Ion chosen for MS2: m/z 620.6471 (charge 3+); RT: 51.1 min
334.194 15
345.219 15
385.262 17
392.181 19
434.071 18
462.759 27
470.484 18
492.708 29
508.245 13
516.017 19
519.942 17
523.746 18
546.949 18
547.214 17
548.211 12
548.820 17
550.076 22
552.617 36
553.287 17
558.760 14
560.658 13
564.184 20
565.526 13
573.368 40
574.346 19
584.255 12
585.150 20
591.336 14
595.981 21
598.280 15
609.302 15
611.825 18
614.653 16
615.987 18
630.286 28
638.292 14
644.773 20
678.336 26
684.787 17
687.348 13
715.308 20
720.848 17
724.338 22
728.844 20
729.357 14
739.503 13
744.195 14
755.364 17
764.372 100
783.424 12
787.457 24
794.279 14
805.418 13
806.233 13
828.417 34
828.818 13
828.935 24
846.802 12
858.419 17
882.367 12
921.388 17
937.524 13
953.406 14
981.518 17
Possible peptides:
* GFKATDC[Carbamidomethyl]VGHDVATLLR, 90%
Calculated monoisotopic mass: 1858.9360 Da
Intensity explained: 27%
Cleavages seen: 8 of 16
Measured neutral mass: 1858.919 Da
Residues the ladder does not order: G1-F2, D6-V8, D11-V12, A13-R17
Annotated peaks:
  764.372 y14++
  573.368 y5
  552.617 y15+++
  828.417 y15++
  462.759 y8++
  678.336 y12++
  787.457 y7
  728.844 y13++
  755.364 y14-H2O++
  981.518 y9

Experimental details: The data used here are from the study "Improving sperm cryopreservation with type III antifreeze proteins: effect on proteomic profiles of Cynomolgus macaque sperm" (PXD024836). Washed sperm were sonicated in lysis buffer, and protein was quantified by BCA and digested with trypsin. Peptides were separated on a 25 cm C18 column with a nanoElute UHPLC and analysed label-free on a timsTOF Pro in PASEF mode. Sample conditions: organism: Macaca fascicularis; material: sperm. The protease here was trypsin. The mass spectrometer used for acquisition was timsTOF Pro.